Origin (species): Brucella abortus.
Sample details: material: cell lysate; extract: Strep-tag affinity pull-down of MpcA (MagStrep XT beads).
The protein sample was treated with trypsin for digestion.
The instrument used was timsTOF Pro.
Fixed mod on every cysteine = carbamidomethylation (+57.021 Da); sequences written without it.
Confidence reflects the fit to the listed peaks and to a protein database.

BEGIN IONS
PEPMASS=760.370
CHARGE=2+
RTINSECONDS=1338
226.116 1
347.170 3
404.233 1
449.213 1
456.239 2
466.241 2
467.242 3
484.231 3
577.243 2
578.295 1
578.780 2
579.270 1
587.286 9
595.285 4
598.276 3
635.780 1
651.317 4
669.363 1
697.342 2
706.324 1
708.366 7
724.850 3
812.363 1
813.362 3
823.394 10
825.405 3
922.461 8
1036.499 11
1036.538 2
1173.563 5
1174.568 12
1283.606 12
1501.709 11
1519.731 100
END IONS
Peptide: AFQHNVDLEYQR, near certain
Mods: none; Elemental formula: C67H98N20O21; Matched intensity: 80%; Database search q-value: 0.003; Species: Brucella abortus; Precursor neutral mass: 1518.725 Da
Interpreted peaks:
466.241	y3+
595.285	y4+
708.366	y5+
823.394	y6+
922.461	y7+
1036.499	y8+
1173.563	y9+
587.286	y9++
651.317	y10++
724.850	y11++
347.170	b3+
484.231	b4+
598.276	b5+
697.342	b6+
812.363	b7+
449.213	y3-NH3+
1283.606	y10-H2O+
1519.731	parent+